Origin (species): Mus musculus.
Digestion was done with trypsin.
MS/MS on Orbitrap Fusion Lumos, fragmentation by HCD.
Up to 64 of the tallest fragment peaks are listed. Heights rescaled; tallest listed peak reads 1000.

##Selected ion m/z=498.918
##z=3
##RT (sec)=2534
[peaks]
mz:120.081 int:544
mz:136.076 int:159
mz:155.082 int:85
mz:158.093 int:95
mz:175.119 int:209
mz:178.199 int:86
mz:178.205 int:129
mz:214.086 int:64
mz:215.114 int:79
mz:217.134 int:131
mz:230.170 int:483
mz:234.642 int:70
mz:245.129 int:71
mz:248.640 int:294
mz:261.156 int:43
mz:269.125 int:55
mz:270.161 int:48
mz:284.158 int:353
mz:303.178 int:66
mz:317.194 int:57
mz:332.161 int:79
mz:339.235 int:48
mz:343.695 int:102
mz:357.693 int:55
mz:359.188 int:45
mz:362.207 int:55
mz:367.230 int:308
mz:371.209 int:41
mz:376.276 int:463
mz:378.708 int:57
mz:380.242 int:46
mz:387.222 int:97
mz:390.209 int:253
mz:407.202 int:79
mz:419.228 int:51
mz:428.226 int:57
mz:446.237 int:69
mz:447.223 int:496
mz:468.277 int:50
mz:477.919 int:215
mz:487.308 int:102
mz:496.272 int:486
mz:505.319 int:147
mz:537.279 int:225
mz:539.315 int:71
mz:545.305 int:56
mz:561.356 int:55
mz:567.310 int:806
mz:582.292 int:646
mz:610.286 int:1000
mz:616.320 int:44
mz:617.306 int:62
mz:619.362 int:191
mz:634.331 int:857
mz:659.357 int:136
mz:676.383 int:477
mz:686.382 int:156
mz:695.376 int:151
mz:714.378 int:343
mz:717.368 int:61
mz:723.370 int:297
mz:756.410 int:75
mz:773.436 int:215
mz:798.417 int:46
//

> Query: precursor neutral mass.
It comes to 1493.732 Da, via (m/z − 1.00728) × 3.

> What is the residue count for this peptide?
Residue count: 11.

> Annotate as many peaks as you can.
y1 +R at 175.119; y3 +AG at 303.178; y4 +S at 390.209; y5 +F at 537.279; y6 +P at 634.331; b1 +[+229.1629]-H at 367.230; b2 +E at 496.272; b2^2 at 248.640; b3 +A at 567.310; b3^2 at 284.158; b4 +F at 714.378; b4^2 at 357.693; y1-NH3 at 158.093; y2-NH3 at 215.114; y6-H2O at 616.320; y6-NH3 at 617.306; y7-CH4SO at 717.368; a1 at 339.235; a2 at 468.277; a3 at 539.315; a4 at 686.382; int. PF-CO at 217.134; int. PF at 245.129; int. PFS at 332.161; imm(F) at 120.081; intact tag at 230.170

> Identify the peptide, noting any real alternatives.
[+229.1629]-HEAFM[+15.9949]PFSAGR (secure)